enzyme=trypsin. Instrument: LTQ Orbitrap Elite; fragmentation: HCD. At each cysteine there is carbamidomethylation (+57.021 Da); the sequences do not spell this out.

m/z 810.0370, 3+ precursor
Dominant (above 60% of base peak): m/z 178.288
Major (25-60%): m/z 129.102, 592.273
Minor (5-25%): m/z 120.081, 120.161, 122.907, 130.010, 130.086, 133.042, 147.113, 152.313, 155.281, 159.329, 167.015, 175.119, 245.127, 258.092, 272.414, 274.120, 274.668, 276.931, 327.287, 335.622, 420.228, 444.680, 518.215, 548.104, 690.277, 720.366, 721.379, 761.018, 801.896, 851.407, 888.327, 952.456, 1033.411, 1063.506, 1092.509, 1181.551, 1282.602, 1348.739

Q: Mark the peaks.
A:
120.081 imm. F
129.102 y1-H2O
130.086 y1-NH3
133.042 imm. C(cam)
147.113 y1
245.127 b2
258.092 internal PC
274.120 internal CL
420.228 y3
592.273 y5
690.277 b6
720.366 y6
761.018 y21+++
851.407 y7
888.327 b8-NH3
952.456 y8
1033.411 b10
1063.506 y9-NH3
1092.509 y20++
1181.551 y10
1282.602 y11

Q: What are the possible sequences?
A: FPCNGNSQAGLTTQTMKGDCLK (99%)